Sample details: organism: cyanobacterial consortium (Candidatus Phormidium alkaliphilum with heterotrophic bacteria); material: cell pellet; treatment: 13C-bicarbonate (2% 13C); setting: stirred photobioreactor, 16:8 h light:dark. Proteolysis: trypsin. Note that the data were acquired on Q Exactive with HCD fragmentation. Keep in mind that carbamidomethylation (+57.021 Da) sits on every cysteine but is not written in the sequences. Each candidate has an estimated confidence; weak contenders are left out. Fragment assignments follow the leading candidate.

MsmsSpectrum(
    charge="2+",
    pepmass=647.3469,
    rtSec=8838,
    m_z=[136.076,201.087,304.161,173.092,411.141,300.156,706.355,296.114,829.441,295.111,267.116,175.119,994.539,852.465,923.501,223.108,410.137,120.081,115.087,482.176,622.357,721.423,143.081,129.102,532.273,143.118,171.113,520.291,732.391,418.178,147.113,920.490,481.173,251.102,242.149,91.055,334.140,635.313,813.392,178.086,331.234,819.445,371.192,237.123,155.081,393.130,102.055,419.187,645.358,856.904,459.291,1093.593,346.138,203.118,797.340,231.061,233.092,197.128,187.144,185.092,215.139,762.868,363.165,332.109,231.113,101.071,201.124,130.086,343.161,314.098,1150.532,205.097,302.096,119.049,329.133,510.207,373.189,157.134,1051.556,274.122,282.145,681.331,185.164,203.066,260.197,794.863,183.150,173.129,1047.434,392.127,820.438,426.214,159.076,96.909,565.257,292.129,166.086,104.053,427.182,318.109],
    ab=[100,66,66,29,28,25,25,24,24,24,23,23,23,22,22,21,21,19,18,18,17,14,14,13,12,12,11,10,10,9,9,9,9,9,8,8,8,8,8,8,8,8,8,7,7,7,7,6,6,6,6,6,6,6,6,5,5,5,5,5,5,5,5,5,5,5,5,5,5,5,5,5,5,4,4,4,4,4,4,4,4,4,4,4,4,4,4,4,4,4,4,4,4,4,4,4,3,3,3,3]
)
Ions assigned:
Y immonium 136.076
b2 201.087
a2 173.092
b3 300.156
y9 994.539
y7 852.465
y8 923.501
y5 622.357
y6 721.423
y1-H2O 129.102
y1 147.113
internal VAA 242.149
y3 331.234
b4 371.192
E immonium 102.055
y4 459.291
internal YQA 363.165
Q immonium 101.071
y1-NH3 130.086
internal VAAM 373.189
internal AAM 274.122
b3-H2O 282.145
y2 260.197
M immonium 104.053
Rank 1: AEVAAMVYQALK
Reliability: 99%
PTMs: none
Chemical formula: C58H96N14O17S
Theoretical neutral mass: 1292.6799 Da
Share of listed intensity explained: 37%
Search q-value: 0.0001
Precursor neutral mass: 1292.679 Da